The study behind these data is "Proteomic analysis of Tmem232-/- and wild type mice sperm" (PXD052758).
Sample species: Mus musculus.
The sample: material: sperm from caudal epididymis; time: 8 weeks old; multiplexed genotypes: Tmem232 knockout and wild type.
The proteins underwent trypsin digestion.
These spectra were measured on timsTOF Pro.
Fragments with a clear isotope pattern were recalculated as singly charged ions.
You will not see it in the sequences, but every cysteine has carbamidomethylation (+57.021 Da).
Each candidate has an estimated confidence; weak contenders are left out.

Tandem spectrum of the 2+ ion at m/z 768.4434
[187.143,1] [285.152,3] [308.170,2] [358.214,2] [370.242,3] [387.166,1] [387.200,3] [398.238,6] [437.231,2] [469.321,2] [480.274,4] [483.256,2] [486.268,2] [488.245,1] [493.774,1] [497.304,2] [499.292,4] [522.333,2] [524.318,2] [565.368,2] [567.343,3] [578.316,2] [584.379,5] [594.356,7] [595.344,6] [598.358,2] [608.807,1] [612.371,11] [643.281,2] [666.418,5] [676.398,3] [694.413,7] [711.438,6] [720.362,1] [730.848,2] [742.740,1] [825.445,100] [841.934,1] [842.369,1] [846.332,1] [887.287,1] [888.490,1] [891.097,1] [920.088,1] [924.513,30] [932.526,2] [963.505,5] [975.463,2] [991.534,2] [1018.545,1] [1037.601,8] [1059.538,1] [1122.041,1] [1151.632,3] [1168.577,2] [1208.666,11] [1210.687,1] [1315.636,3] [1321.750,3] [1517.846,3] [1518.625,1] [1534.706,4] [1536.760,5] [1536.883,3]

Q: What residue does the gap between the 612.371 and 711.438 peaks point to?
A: A residue mass of 99.068, that of valine (V), matches the observed gap of 99.067.

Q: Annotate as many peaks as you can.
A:
y3 +PDR	387.200
y4 +V	486.268
y7 +PLE	825.445
y8 +V	924.513
y9 +L	1037.601
y10 +N	1151.632
y11 +G	1208.666
y12 +L	1321.750
b5	499.292
b6 +L	612.371
b7 +V	711.438
b6-H2O	594.356
b6-NH3	595.344
b7-NH3	694.413
a2	187.143
a6	584.379
int. LLGN	398.238

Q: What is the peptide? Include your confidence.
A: TLLGNLVPLEVPDR, 99%

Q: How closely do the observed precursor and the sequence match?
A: With a calculated m/z of 768.4432, the error comes to +0.2 ppm.

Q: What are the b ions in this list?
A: b5, b6 and b7.

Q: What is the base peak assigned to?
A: The signal at m/z 825.445 corresponds to y7, namely the last 7 residues (PLEVPDR), charge 1+.

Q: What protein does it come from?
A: Izumo sperm-egg fusion protein 3 (Izumo3, A6PWV3), residues 36 to 49.